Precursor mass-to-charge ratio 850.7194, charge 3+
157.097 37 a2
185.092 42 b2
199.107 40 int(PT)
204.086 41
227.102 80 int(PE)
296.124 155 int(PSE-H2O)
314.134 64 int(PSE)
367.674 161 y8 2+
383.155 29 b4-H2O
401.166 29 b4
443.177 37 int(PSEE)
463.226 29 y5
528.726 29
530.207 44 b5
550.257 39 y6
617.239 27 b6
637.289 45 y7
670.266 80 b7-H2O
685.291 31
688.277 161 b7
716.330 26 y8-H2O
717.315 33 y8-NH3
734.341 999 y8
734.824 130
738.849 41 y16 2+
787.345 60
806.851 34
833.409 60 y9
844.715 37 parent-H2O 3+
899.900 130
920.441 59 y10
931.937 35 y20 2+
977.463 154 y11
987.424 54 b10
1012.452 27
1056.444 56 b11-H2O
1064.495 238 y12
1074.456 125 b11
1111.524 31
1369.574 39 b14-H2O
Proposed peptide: SPSEESAPTTSPESVSGSVPSSGSSGR
ID confidence: 98%
Alternative assignments: nothing close
Calculated monoisotopic mass: 2549.1365 Da
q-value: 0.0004

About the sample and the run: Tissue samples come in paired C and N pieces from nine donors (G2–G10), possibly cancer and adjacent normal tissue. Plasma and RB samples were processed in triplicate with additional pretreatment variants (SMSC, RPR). The protease here was trypsin. The spectra were recorded with HCD fragmentation.